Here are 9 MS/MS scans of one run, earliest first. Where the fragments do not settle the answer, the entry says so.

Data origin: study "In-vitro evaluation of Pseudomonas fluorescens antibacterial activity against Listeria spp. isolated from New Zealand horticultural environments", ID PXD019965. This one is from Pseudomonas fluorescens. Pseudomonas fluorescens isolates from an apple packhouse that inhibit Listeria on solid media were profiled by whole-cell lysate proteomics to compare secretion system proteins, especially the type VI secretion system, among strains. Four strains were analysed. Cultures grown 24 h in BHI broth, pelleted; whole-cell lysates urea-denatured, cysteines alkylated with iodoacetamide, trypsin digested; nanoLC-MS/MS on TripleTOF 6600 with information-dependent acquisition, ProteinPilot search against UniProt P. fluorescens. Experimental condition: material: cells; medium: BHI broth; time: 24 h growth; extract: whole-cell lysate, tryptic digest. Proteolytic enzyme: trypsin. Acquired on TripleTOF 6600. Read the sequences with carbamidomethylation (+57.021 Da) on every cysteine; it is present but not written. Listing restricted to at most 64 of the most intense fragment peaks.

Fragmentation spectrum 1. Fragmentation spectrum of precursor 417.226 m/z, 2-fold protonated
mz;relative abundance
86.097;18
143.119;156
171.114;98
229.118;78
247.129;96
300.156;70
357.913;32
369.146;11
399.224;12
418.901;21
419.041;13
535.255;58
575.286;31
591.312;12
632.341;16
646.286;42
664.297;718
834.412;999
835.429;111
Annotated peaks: nothing assigned
Best hit: no peptide assigned

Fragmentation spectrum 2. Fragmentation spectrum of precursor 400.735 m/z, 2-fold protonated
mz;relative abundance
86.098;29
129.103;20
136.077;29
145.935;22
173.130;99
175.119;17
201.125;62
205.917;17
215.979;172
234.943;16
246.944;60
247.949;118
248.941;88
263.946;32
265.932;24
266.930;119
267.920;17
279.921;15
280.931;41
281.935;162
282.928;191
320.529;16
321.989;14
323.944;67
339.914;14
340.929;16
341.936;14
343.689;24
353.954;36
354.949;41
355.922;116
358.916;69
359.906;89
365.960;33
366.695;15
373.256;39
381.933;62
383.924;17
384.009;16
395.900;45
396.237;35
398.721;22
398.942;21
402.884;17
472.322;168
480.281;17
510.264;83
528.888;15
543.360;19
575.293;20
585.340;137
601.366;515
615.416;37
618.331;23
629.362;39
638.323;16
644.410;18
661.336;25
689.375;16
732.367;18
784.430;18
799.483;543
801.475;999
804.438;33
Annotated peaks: nothing assigned
Best hit: unassigned

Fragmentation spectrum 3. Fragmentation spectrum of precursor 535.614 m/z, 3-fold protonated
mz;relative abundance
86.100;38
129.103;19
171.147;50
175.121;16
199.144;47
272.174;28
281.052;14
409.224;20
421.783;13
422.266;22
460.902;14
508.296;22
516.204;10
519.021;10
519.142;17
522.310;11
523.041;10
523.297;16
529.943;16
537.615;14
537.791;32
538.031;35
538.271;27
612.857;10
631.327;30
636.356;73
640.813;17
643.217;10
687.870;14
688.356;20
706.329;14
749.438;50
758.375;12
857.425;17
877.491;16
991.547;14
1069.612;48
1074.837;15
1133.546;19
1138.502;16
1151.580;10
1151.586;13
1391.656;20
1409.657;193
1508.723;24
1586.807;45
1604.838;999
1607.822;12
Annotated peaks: 175.121 y1 | 529.943 precursor-NH3^3+ | 631.327 y10^2+ | 687.870 y11^2+ | 758.375 y6-NH3 | 1133.546 y9
Best hit: ETLKQTEDSLRER, probability 0.75

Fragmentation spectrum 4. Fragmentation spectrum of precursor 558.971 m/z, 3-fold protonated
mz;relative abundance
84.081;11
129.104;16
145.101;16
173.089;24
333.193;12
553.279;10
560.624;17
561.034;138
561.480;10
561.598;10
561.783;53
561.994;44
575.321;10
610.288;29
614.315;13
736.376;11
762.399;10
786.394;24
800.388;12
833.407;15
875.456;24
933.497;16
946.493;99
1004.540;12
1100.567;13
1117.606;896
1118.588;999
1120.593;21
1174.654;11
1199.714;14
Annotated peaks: nothing assigned
Best hit: no confident match

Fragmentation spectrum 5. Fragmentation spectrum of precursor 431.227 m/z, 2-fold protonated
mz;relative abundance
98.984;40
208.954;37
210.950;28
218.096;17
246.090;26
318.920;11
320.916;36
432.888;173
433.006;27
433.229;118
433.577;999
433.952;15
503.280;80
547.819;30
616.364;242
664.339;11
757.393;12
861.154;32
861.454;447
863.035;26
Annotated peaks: 218.096 a2 | 246.090 b2 | 503.280 y5 | 616.364 y6 | 861.454 precursor
Best hit: NMLAAVDK, probability 0.50

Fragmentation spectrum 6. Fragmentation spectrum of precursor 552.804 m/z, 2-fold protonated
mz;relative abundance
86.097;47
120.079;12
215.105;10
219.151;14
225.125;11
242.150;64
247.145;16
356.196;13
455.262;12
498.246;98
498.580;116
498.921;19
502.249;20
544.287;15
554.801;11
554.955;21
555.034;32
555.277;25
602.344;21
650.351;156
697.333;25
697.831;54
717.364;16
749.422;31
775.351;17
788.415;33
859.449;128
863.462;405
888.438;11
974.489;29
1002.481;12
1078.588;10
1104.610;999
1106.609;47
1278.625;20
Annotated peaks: 86.097 imm L/I | 120.079 imm F | 225.125 b2-NH3 | 242.150 b2 | 356.196 b3 | 455.262 b4 | 544.287 precursor-NH3^2+ | 650.351 y5 | 749.422 y6 | 863.462 y7 | 974.489 y8-NH3 | 1104.610 precursor
Best hit: LQNVVFQEK, probability 0.60

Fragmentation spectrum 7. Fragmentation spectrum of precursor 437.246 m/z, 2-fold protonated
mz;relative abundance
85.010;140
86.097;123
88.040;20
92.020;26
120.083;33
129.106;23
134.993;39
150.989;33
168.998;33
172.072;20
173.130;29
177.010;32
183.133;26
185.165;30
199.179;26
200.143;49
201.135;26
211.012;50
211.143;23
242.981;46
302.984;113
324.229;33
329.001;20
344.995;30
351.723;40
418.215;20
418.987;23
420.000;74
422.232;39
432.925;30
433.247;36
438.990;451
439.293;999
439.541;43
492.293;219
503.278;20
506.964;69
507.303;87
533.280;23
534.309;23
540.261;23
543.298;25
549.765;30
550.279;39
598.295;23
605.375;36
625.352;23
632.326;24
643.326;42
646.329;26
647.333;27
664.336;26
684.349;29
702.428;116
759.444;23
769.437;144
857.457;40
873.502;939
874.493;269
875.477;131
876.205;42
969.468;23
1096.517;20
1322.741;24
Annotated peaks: 86.097 imm L/I | 120.083 imm F | 172.072 b2 | 351.723 y6^2+ | 492.293 y4 | 605.375 y5 | 702.428 y6 | 759.444 y7
Best hit: NGPIGFIR, probability 0.45

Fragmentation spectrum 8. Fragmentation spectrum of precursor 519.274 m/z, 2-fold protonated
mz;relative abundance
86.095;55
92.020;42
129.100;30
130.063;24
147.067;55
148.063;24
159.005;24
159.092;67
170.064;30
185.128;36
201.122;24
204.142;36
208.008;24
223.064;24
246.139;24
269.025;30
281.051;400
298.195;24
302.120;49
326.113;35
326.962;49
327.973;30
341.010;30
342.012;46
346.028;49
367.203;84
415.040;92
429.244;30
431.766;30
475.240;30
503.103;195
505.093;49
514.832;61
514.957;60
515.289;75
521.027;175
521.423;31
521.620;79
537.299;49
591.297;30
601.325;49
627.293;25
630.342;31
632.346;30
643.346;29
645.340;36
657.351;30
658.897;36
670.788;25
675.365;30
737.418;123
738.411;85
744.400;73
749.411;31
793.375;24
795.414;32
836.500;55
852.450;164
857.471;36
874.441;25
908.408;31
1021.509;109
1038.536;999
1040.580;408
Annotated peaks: nothing assigned
Best hit: none found

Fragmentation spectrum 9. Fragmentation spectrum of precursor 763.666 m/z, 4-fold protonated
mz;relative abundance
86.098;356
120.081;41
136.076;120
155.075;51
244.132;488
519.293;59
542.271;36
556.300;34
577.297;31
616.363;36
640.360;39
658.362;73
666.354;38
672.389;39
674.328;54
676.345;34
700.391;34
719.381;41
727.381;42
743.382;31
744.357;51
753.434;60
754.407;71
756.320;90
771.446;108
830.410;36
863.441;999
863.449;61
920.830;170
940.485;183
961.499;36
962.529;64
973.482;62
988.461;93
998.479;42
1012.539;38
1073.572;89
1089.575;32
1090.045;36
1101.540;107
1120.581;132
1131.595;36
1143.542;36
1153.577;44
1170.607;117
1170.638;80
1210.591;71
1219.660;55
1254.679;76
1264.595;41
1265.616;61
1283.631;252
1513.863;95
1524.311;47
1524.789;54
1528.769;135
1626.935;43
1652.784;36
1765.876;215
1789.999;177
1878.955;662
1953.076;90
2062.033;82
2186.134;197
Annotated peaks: nothing assigned
Best hit: no reliable match